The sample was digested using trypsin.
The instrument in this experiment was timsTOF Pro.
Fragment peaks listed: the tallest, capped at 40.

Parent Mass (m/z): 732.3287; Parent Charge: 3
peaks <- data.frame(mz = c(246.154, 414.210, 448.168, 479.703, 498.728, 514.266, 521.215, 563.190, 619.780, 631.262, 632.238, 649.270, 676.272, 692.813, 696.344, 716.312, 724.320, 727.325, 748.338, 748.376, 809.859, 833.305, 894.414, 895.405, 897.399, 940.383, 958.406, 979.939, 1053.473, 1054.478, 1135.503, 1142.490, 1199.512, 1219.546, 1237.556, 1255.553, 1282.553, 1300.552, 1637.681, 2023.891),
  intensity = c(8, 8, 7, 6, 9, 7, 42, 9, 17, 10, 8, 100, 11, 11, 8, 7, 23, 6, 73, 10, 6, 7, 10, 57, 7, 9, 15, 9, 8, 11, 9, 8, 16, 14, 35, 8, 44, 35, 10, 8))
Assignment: GPQLYHM[+15.9949]DPSGTFVQC[+57.0215]DAR
Match probability: 99%
Modified residues: oxidation on M7 and carbamidomethylation on C16
Elemental formula: C93H139N27O31S2
Precursor error: +3.2 ppm
Bonds covered: 9 of 18
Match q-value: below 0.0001
Observed mass: 2193.964 Da
Residues whose order the peaks leave open: G1-H6, M7-D8, P9-S10, C16-D17, A18-R19
Explained peaks: 246.154 [y2], 414.210 [internal-LYH], 479.703 [b8 2+], 498.728 [y8 2+], 521.215 [y4], 563.190 [internal-YHM[+15.9949]D], 631.262 [y5-H2O], 632.238 [y5-NH3], 649.270 [y5], 696.344 [b6], 724.320 [b13 2+], 748.338 [y6], 895.405 [y7], 958.406 [b8], 1053.473 [y9], 1142.490 [b10], 1199.512 [b11], 1219.546 [y11-H2O], 1237.556 [y11], 1282.553 [b12-H2O], 1300.552 [b12]